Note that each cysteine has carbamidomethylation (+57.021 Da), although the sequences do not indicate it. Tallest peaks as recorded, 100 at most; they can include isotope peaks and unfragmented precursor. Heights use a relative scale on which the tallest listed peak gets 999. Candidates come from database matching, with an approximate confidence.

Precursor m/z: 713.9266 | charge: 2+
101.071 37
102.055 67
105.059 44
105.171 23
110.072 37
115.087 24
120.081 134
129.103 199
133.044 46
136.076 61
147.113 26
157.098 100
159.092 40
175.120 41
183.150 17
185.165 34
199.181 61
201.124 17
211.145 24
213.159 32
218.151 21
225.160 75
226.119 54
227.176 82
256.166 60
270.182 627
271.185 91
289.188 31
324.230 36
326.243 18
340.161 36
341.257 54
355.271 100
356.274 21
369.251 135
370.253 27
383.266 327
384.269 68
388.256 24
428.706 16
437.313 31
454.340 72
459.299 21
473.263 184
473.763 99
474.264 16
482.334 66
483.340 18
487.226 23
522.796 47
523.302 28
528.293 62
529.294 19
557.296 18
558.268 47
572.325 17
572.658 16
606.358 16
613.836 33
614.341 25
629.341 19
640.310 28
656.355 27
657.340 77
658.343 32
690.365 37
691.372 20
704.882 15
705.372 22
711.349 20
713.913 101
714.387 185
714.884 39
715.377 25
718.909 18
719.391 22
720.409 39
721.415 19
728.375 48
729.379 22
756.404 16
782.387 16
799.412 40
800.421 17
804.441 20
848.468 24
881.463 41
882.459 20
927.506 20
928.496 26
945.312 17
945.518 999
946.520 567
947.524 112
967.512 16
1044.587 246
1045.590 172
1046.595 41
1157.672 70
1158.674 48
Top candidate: GVLIVPQNFAVAAK
ID confidence: very high
PTMs: none | Formula: C67H111N17O17 | Theoretical neutral mass: 1425.8344 Da | Share of listed intensity explained: 72% | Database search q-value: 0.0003 | Precursor neutral mass: 1425.839 Da | Cleavage: one end was not made by the enzyme | Order taken from the database: G1-V2
Peak annotations: 101.071 imm. Q | 120.081 imm. F | 129.103 a2 | 147.113 y1 | 157.098 b2 | 185.165 int VL-CO | 199.181 int LI-CO | 201.124 y2-NH3 | 213.159 int VL | 218.151 y2 | 226.119 int PQ | 227.176 int LI | 270.182 b3 | 271.185 b3 13C | 289.188 y3 | 326.243 int VLI | 340.161 int PQN | 355.271 a4 | 356.274 a4 13C | 383.266 b4 | 384.269 b4 13C | 388.256 y4 | 454.340 a5 | 459.299 y5 | 473.263 y9^2 | 473.763 y9^2 13C | 474.264 y9^2 13C2 | 482.334 b5 | 483.340 b5 13C | 522.796 y10^2 | 558.268 int PQNFA | 606.358 y6 | 657.340 int PQNFAV | 658.343 int PQNFAV 13C | 720.409 y7 | 721.415 y7 13C | 848.468 y8 | 928.496 y9-NH3 | 945.518 y9 | 946.520 y9 13C | 947.524 y9 13C2 | 1044.587 y10 | 1045.590 y10 13C | 1046.595 y10 13C2 | 1157.672 y11 | 1158.674 y11 13C

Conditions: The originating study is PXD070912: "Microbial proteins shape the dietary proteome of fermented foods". Conditions of this sample: material: tempeh; extract: SDS lysate, S-Trap tryptic peptides. Proteins were proteolysed with trypsin. Spectra from Orbitrap Exploris 480, fragmentation method HCD.